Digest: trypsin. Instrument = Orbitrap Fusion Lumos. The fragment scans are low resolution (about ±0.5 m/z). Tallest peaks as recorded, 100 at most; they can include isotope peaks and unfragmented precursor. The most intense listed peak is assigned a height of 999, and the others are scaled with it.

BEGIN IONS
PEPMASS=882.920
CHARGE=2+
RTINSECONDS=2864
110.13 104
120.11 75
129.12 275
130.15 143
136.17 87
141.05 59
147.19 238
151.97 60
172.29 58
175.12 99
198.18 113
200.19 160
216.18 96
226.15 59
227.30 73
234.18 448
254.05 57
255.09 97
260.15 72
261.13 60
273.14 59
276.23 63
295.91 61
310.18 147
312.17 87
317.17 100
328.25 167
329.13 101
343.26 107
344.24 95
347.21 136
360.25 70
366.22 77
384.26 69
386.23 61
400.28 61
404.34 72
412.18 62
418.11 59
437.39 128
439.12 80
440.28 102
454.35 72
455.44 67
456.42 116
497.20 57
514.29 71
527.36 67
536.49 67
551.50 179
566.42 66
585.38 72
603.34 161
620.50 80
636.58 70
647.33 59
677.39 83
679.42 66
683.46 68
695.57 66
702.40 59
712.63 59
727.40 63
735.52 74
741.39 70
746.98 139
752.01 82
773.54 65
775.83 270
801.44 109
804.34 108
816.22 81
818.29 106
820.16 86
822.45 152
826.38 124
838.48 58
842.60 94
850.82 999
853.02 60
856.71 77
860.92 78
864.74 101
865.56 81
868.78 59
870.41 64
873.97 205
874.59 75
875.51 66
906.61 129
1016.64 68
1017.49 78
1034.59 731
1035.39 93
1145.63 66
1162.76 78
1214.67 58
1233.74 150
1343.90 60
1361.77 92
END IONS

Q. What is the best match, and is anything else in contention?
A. GGTGMQAQPDRDGFLSK (prob. 99%)

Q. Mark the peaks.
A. 120.11 -> F immonium; 129.12 -> y1-H2O+; 147.19 -> y1+; 198.18 -> b3-H2O+; 216.18 -> b3+; 234.18 -> y2+; 255.09 -> b4-H2O+; 273.14 -> b4+; 347.21 -> y3+; 386.23 -> b5-H2O+; 404.34 -> b5+; 514.29 -> b6-H2O+; 551.50 -> y5+; 585.38 -> b7-H2O+; 603.34 -> b7+; 746.98 -> y13++; 822.45 -> y7+; 873.97 -> precursor-H2O++; 1016.64 -> y9-H2O+; 1017.49 -> y9-NH3+; 1034.59 -> y9+; 1035.39 -> y9+ 13C; 1145.63 -> y10-NH3+; 1162.76 -> y10+; 1214.67 -> b12+; 1233.74 -> y11+; 1361.77 -> y12+

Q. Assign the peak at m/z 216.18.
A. The ion observed at m/z 216.18 is b3+. It represents the first 3 residues (GGT), charge 1+.

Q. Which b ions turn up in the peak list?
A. b3, b4, b5, b7 and b12.